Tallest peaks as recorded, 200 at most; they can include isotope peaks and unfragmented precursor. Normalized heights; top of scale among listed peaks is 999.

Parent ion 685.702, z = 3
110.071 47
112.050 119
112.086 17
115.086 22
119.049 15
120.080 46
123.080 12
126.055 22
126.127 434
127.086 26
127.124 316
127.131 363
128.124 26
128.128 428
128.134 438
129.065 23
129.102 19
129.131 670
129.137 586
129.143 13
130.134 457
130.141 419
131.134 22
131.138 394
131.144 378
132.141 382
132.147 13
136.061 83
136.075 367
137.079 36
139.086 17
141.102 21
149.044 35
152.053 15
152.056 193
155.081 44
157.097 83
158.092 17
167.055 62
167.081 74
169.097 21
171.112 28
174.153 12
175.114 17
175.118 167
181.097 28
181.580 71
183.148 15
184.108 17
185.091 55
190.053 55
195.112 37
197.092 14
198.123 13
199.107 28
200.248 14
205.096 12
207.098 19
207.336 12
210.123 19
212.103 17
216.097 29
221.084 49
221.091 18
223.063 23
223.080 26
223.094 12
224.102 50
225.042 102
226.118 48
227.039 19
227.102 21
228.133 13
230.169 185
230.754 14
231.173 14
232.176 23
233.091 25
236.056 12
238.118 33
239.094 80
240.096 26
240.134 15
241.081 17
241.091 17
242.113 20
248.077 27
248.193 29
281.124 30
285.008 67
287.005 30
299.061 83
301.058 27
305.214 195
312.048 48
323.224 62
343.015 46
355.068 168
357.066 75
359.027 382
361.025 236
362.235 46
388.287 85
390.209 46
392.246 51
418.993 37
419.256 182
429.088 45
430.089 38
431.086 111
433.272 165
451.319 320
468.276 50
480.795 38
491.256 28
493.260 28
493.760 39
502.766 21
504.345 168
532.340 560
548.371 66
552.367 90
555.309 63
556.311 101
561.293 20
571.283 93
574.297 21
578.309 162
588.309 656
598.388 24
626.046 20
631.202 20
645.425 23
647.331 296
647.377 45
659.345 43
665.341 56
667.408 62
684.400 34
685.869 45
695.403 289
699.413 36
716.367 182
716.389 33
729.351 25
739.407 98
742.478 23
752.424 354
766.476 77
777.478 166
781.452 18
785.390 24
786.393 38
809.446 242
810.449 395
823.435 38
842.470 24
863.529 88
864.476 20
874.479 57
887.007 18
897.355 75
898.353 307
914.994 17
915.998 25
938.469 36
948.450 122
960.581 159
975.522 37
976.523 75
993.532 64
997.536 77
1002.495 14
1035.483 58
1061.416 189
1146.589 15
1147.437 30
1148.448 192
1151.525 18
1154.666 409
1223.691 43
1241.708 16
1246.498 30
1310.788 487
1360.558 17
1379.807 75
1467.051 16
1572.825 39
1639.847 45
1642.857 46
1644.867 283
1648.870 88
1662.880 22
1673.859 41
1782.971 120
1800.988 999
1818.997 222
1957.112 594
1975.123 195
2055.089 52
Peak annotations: 129.131 -> reporter ion, 129.137 -> reporter ion, 1310.788 -> y9+, 130.134 -> reporter ion, 128.134 -> reporter ion, 126.127 -> reporter ion, 128.128 -> reporter ion, 130.141 -> reporter ion, 131.138 -> reporter ion, 132.141 -> reporter ion, 131.144 -> reporter ion, 127.131 -> reporter ion, 451.319 -> y1+, 127.124 -> reporter ion, 647.331 -> b4-H3PO4+, 305.214 -> tag ion, 578.309 -> b3+, 960.581 -> y6+, 863.529 -> y5+, 766.476 -> y4+, 997.536 -> b7-H3PO4+, 1379.807 -> y10-H3PO4+, 2055.089 -> p+, 392.246 -> b1+, 120.080 -> F immonium, 480.795 -> y6++, 128.124 -> reporter ion, 729.351 -> b11++, 598.388 -> y2+, 131.134 -> reporter ion, 112.086 -> R-NH3 immonium, 129.143 -> reporter ion, 132.147 -> reporter ion
Candidate sequences:
1) [+304.2071]-SADS[+79.9663]PPRPPPAFK[+304.2071] - probable
Mods: a TMTpro tag on the N-terminus, phosphorylation on S4 and a TMTpro tag on K13 | Formula: C78[13C]14H146N19[15N]4O27P | Calculated monoisotopic mass: 2054.0847 Da | Bonds covered: 8 of 12 | Source protein: Reticulon-4 (Rtn4, Q99P72) | Protein positions: 13-25 | Measured neutral mass: 2054.084 Da | Order not shown by the fragments: A2-D3, P5-R7, P10-A11

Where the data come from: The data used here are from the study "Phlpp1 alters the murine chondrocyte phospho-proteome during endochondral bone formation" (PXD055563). Derived from Mus musculus. The proteins underwent trypsin digestion. For these measurements the instrument was Orbitrap Fusion Lumos.